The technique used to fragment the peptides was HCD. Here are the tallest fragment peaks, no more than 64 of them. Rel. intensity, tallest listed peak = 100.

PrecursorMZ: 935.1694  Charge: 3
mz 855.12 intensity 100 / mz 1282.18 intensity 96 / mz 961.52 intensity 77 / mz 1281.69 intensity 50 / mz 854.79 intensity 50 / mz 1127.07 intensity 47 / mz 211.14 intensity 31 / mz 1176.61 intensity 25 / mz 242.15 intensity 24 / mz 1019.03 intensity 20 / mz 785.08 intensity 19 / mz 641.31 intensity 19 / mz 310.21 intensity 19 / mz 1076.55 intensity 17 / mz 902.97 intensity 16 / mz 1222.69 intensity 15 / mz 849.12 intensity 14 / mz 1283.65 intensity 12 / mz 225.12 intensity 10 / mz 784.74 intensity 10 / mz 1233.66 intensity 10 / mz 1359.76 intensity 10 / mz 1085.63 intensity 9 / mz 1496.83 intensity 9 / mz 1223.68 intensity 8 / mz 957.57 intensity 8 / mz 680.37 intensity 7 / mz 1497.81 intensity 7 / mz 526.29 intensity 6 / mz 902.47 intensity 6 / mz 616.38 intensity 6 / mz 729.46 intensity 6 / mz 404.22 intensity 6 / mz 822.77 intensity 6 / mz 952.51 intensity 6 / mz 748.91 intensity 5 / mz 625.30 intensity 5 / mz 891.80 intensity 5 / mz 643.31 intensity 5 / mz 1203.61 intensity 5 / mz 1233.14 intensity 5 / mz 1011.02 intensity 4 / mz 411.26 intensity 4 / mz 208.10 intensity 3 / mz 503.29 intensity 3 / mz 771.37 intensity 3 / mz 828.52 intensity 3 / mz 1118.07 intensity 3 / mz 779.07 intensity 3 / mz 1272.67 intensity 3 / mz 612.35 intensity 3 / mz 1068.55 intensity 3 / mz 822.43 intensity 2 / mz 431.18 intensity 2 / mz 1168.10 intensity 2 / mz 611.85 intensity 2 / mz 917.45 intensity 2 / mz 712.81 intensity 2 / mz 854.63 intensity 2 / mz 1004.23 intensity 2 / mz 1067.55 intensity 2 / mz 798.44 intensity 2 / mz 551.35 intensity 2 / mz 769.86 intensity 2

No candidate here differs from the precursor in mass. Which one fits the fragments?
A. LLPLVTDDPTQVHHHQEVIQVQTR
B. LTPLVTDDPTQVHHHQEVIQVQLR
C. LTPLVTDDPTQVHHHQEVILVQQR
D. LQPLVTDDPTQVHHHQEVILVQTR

The answer is D, LQPLVTDDPTQVHHHQEVILVQTR. The matched b and y ions number 2 for A, 1 for B, 1 for C and 23 for D.

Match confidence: 0.99
Fragment ions:
404.22: y3
503.29: y4
616.38: y5
729.46: y6
828.52: y7
957.57: y8
1085.63: y9
1222.69: y10
611.85: y10^2
1359.76: y11
680.37: y11^2
1496.83: y12
748.91: y12^2
798.44: y13^2
961.52: y16^2
1019.03: y17^2
1076.55: y18^2
1127.07: y19^2
1176.61: y20^2
1233.14: y21^2
822.43: y21^3
1281.69: y22^2
854.79: y22^3
242.15: b2
551.35: b5
952.51: y16-H2O^2
1067.55: y18-H2O^2
1118.07: y19-H2O^2
1168.10: y20-NH3^2
1272.67: y22-H2O^2
225.12: b2-NH3
211.14: int(PL)
310.21: int(PLV)
411.26: int(PLVT)
431.18: int(VTDD)
526.29: int(PLVTD)
641.31: int(PLVTDD)
822.77: y21^3 isotope
855.12: y22^3 isotope